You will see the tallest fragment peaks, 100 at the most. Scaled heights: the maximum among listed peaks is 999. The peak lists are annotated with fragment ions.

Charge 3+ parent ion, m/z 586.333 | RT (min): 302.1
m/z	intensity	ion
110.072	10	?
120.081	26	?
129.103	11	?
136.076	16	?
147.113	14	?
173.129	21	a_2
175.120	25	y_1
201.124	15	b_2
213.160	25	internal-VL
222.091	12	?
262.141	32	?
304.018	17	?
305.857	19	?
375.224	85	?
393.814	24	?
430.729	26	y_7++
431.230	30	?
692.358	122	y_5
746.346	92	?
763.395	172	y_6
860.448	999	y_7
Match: TVGAVVLSAVPAMLC(cam)LR (strong)
Modifications: carbamidomethylation on C15
Theoretical neutral mass: 1755.9739 Da
Share of listed intensity explained: 78%
Organism: Toxoplasma gondii
Residues the ladder does not order: T1-V2, G3-V10, M13-L16

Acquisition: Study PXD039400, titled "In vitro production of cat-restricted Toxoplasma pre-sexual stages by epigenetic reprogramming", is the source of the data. Organisms in this study: Homo sapiens and Toxoplasma gondii RH. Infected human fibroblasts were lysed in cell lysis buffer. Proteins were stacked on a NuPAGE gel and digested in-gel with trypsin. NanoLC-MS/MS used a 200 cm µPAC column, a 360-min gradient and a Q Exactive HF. Sample conditions: strain: RH AP2XII-1 mAID / AP2XI-2 mAID; material: infected human foreskin fibroblast cells; genotype: AP2XII-1 and AP2XI-2 conditional double knockdown (auxin-inducible degron); treatment: indole-3-acetic acid (AP2 depletion); time: 48 h; medium: DMEM with 10% fetal bovine serum. The protein sample was treated with trypsin for digestion. Run on Q Exactive HF.